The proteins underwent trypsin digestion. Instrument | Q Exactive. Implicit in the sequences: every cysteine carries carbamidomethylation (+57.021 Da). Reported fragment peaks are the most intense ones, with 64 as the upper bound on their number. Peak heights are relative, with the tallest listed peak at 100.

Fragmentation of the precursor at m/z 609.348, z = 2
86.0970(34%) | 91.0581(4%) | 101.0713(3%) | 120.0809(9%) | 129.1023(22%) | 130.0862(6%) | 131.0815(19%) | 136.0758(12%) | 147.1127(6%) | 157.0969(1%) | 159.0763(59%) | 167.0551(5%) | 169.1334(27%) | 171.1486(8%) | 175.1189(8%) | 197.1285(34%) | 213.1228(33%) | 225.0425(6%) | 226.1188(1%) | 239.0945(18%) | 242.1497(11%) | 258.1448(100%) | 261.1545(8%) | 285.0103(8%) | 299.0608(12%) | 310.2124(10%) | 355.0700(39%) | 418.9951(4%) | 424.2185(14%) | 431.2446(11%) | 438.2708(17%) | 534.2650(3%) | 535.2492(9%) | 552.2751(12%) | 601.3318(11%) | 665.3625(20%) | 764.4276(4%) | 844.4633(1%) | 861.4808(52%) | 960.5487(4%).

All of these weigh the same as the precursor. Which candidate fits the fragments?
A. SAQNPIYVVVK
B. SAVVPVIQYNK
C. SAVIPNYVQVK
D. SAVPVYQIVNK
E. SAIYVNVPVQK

SAVVPVIQYNK (B). Ion types: b and y; matched: 2 for A, 11 for B, 5 for C, 6 for D and 3 for E.

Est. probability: 0.99
Explained peaks: 147.1127 (y1), 261.1545 (y2), 424.2185 (y3), 552.2751 (y4), 665.3625 (y5), 764.4276 (y6), 861.4808 (y7), 431.2446 (y7^2+), 960.5487 (y8), 159.0763 (b2), 258.1448 (b3), 129.1023 (y1-H2O), 130.0862 (y1-NH3), 534.2650 (y4-H2O), 535.2492 (y4-NH3), 844.4633 (y7-NH3), 131.0815 (a2), 169.1334 (int(VP-CO)), 197.1285 (int(VP)), 242.1497 (int(IQ)), 310.2124 (int(PVI)), 438.2708 (int(PVIQ)), 601.3318 (int(PVIQY)), 86.0970 (imm L/I), 101.0713 (imm Q), 136.0758 (imm Y)